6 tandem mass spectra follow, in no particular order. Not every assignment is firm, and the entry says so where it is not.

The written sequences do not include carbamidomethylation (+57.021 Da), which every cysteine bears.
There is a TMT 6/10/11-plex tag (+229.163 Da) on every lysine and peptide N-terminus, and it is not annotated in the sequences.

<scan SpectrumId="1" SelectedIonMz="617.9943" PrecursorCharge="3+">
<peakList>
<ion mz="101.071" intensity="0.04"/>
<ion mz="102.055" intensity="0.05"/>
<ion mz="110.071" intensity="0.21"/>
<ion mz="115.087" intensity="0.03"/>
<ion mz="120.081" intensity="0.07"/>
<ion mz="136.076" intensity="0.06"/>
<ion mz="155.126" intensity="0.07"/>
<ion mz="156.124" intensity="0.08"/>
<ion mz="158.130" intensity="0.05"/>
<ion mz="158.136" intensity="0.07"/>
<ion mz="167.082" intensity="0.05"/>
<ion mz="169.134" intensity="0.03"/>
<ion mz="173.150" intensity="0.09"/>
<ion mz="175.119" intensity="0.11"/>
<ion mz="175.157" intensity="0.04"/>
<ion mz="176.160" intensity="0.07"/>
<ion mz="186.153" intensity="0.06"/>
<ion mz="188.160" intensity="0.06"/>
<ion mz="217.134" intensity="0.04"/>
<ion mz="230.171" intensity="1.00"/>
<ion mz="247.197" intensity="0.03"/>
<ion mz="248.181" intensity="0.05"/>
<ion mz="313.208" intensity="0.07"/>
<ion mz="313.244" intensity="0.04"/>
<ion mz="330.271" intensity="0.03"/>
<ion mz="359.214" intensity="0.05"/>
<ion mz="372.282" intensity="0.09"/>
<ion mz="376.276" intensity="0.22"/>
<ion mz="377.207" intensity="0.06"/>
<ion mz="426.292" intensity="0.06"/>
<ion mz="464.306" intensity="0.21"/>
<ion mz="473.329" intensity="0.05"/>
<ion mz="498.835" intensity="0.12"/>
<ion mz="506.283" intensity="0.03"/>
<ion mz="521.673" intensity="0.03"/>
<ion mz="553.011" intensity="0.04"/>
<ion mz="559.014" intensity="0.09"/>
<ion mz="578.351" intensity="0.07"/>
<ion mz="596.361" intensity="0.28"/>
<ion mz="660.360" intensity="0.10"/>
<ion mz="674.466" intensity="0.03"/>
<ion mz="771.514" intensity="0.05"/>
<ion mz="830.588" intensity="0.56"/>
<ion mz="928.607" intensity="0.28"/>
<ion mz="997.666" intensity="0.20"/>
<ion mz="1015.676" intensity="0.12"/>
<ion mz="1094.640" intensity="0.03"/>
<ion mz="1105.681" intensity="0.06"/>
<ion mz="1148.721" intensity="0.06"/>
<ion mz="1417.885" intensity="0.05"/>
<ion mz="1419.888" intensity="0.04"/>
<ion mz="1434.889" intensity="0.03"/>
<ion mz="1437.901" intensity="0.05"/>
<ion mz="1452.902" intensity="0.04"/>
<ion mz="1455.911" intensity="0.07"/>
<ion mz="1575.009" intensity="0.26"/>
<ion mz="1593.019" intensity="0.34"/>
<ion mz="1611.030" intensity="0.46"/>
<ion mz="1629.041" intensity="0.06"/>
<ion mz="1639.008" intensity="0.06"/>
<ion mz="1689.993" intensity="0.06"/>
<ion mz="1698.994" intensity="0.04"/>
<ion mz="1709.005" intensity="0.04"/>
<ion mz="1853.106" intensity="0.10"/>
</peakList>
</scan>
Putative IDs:
  M[Oxidation]IST[Phospho]PS[Phospho]PKK (likely, 75%)
  M[Oxidation]IS[Phospho]TPS[Phospho]PKK (long shot, 20%)
Neutral mass: 1850.961 Da
Marked peaks under the best match: whole tag = 230.171, y1 = 376.276, b1 = 377.207, b2-CH4SO = 426.292, y5-H3PO4²⁺ = 498.835, b4-H3PO4 = 660.360, y3 = 830.588, y5 = 1094.640

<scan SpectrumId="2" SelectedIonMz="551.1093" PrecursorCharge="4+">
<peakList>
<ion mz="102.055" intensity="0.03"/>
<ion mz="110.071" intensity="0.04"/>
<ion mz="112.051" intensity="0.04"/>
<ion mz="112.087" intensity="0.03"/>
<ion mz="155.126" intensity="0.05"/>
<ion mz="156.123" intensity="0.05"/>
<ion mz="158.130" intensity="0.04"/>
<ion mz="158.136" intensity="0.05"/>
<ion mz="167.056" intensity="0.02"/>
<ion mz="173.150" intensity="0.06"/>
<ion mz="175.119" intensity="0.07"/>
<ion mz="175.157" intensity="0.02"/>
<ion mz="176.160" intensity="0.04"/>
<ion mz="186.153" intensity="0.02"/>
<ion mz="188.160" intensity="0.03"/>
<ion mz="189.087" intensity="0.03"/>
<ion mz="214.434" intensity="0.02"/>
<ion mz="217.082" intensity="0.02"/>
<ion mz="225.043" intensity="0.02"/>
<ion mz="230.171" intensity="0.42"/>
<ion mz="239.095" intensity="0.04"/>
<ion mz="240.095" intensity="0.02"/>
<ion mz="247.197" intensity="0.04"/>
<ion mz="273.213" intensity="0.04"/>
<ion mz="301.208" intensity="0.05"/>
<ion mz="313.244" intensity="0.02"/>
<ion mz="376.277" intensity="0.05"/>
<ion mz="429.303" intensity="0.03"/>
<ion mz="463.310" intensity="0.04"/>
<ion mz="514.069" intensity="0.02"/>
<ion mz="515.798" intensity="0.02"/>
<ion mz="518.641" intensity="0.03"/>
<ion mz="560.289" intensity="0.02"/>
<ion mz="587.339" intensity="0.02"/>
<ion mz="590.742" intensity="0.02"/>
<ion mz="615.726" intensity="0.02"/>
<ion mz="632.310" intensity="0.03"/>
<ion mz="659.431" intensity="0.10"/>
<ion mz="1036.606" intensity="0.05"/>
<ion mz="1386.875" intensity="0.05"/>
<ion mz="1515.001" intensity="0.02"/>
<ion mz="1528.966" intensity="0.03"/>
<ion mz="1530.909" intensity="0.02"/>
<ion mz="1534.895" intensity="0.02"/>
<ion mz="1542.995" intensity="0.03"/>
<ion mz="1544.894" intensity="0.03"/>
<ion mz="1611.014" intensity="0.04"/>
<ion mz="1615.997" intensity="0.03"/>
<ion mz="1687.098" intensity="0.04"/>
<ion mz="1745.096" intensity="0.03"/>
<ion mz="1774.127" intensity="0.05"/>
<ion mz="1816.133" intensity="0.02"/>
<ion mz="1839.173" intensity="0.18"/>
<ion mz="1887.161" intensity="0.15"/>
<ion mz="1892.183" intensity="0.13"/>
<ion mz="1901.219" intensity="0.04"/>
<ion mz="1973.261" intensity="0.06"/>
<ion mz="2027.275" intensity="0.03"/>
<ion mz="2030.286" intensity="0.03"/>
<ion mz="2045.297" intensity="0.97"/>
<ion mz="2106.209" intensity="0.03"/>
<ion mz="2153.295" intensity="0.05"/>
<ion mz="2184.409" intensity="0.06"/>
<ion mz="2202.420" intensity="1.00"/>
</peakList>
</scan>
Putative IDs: no confident match
Neutral mass: 2200.408 Da

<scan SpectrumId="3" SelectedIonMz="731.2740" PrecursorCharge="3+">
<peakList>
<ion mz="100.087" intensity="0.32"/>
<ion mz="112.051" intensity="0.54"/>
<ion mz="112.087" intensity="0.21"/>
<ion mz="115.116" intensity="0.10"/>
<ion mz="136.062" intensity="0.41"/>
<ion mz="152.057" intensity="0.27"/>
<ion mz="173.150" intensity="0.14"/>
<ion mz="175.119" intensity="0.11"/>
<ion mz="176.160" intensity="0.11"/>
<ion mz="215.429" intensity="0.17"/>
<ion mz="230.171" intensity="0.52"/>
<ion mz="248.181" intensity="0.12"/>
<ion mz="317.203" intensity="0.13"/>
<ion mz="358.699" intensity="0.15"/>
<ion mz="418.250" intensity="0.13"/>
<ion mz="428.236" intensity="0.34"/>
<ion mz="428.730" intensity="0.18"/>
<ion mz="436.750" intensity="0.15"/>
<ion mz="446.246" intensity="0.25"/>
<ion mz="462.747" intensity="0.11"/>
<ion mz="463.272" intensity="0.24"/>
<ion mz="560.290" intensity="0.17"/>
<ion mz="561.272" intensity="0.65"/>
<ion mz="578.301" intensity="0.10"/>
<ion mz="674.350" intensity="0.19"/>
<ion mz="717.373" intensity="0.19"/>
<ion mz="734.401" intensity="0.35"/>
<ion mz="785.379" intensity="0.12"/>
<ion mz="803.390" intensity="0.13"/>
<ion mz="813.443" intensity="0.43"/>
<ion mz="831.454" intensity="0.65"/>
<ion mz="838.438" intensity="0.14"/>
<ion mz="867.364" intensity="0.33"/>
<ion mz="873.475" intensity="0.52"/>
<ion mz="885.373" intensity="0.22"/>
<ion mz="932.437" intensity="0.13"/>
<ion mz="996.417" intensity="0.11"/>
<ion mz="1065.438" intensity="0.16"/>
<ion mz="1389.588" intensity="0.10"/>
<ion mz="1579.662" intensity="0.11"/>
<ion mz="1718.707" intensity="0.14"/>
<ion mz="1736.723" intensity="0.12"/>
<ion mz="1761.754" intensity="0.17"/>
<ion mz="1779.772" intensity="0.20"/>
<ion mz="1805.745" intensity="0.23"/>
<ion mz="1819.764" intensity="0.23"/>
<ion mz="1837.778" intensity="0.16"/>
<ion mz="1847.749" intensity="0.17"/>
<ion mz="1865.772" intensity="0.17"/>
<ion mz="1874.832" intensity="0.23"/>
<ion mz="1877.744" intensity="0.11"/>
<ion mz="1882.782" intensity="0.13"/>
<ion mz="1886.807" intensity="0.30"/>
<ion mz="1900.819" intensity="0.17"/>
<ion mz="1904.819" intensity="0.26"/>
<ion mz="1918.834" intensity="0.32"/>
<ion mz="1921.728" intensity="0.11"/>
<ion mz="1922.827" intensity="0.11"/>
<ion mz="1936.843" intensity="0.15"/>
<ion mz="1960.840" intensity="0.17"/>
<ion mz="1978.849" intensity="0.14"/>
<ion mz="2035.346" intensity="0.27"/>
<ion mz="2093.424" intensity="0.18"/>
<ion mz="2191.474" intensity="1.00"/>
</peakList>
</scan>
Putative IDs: unidentified
Neutral mass: 2190.800 Da

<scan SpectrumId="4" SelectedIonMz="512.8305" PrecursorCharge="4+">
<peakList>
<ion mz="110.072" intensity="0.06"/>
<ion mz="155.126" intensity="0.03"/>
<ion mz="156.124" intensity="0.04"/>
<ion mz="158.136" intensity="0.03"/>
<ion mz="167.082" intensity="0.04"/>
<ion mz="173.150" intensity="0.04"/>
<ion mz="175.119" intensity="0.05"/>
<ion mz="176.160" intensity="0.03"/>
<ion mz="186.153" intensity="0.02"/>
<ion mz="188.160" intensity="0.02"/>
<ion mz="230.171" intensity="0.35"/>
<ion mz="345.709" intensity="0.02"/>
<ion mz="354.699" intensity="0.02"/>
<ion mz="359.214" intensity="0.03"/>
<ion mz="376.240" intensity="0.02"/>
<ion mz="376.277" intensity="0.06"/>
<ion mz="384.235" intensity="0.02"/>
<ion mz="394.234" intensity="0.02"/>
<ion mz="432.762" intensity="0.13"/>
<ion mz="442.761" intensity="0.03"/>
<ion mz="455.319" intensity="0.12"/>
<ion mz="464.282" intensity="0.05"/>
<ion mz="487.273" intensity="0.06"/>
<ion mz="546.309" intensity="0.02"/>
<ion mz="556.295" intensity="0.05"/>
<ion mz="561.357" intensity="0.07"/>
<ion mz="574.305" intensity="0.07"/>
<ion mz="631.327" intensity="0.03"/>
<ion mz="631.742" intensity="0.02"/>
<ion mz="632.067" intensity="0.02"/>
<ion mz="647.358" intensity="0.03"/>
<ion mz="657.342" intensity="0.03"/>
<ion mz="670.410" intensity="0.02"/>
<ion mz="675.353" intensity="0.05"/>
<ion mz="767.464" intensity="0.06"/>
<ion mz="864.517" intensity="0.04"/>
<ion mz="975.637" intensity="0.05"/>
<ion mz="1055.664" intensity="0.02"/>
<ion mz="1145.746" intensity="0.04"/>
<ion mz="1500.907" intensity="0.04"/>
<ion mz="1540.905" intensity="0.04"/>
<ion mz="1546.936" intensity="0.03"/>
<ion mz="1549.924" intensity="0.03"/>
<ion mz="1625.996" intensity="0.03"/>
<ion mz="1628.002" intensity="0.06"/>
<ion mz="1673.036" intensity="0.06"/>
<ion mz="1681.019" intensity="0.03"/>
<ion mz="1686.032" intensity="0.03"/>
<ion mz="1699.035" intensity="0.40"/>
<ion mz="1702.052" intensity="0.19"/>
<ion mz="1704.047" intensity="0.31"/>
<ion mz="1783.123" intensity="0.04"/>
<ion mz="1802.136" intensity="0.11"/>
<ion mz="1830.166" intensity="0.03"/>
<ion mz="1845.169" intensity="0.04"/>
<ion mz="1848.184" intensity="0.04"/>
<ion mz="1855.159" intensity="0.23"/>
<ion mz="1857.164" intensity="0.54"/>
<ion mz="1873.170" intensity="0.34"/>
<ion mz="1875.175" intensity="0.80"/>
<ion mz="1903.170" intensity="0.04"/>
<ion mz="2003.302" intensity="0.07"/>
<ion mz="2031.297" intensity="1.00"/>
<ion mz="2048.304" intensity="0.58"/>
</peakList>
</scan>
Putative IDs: unidentified
Neutral mass: 2047.293 Da

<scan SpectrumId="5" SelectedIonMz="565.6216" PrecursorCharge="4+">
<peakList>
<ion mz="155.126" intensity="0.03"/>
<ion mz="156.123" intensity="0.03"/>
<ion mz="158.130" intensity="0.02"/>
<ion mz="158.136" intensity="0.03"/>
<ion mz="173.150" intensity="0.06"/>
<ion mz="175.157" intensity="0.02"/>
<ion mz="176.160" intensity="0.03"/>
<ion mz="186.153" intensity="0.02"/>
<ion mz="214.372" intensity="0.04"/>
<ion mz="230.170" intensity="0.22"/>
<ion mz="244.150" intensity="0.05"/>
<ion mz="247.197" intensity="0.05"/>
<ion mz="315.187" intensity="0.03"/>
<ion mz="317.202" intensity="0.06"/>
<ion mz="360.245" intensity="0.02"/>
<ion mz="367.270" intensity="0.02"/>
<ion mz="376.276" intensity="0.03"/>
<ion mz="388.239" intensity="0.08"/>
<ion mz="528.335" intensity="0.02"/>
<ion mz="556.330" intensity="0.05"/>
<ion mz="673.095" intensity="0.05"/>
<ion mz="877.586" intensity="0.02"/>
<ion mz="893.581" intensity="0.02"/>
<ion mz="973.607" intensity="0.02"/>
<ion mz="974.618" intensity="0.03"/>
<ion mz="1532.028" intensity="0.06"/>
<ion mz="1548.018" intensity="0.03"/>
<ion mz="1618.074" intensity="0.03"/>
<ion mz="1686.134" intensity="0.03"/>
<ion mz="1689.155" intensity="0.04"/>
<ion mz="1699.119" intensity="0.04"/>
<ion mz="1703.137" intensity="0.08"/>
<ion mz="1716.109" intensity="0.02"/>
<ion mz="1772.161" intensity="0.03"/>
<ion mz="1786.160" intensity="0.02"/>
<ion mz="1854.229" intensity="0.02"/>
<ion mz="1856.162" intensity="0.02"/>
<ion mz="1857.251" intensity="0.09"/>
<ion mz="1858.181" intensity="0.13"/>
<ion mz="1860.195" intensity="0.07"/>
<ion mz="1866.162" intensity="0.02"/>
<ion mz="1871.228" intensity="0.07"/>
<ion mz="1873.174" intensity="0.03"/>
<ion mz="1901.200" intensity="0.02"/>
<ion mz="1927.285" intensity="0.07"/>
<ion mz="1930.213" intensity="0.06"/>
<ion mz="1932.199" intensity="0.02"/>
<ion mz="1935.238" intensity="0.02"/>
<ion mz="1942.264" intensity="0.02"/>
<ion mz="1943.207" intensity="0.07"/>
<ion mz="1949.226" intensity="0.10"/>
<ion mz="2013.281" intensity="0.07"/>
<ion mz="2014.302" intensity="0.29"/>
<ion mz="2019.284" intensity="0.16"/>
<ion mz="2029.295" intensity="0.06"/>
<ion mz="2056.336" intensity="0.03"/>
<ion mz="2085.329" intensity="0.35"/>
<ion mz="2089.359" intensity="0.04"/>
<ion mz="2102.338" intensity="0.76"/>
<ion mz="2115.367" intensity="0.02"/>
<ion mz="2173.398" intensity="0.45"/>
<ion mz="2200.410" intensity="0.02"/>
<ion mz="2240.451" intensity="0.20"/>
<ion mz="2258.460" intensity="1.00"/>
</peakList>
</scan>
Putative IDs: unknown
Neutral mass: 2258.457 Da

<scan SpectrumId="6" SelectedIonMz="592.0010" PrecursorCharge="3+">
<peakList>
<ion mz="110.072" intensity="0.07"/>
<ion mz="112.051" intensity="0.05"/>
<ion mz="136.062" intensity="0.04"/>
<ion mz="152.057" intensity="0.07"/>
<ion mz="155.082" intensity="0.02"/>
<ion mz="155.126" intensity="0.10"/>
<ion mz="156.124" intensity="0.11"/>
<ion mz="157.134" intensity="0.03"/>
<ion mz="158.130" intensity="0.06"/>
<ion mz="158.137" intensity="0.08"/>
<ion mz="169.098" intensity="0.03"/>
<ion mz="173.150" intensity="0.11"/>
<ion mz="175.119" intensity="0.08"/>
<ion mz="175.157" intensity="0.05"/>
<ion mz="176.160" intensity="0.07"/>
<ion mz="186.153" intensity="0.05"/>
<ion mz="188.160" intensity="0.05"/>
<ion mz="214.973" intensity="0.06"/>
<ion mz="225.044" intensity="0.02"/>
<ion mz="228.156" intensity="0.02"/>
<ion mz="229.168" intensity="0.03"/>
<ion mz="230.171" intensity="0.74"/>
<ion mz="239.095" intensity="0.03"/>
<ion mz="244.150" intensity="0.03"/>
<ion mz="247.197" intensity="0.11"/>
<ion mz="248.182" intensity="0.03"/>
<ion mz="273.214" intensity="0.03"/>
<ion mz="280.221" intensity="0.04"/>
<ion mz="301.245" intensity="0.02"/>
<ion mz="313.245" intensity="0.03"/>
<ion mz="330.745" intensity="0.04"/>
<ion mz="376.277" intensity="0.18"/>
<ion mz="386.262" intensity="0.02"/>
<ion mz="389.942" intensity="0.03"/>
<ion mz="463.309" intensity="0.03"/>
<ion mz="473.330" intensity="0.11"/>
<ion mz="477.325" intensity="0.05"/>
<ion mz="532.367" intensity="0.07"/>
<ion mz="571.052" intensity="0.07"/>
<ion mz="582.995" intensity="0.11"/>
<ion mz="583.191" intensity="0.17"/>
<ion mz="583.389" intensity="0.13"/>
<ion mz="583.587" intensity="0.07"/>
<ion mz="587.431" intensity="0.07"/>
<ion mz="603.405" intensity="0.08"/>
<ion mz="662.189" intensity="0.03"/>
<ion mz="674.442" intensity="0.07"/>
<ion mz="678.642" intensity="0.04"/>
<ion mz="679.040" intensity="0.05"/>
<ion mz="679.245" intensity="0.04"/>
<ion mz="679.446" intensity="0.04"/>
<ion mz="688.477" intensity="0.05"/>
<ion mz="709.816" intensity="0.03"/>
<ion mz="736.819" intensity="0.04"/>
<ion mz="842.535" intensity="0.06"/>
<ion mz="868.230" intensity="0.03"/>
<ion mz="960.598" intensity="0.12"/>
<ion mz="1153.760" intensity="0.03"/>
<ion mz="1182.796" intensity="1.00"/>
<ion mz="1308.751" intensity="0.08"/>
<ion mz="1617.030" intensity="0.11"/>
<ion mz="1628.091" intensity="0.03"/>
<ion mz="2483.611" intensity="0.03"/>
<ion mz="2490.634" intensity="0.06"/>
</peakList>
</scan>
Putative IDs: no confident match
Neutral mass: 1772.981 Da

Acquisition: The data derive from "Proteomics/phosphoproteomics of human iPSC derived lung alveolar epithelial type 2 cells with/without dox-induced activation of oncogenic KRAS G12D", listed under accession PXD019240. Sample origin: Homo sapiens. Peptides were produced with trypsin as the protease. Instrument of acquisition: Q Exactive HF-X. The peak lists were processed by MaxQuant, which moves fragments of known charge to their 1+ m/z.